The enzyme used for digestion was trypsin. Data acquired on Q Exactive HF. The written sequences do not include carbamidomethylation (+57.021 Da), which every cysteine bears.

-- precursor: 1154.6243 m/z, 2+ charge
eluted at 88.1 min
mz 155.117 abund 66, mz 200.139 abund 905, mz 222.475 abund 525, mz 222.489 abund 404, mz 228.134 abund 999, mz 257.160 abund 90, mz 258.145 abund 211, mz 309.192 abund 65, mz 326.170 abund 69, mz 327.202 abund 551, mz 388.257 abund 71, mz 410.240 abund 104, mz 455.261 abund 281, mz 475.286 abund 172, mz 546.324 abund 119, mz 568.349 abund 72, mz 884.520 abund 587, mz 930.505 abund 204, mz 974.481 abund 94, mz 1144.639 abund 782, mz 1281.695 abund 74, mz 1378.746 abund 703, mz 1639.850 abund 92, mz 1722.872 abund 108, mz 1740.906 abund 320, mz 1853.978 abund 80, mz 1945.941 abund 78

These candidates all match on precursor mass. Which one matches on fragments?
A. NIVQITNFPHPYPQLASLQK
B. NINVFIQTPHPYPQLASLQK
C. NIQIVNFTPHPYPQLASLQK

Answer: A
b and y ions that find a matching peak: 15 for A, 9 for B and 11 for C.

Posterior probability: 99%
Annotated peaks:
m/z 200.139: a2
m/z 228.134: b2
m/z 257.160: y2-H2O
m/z 258.145: y2-NH3
m/z 309.192: b3-H2O
m/z 327.202: b3
m/z 388.257: y3
m/z 410.240: int. PQLA
m/z 455.261: b4
m/z 475.286: y4
m/z 546.324: y5
m/z 568.349: b5
m/z 884.520: y8
m/z 930.505: b8
m/z 1144.639: y10
m/z 1281.695: y11
m/z 1378.746: y12
m/z 1639.850: y14
m/z 1740.906: y15
m/z 1853.978: y16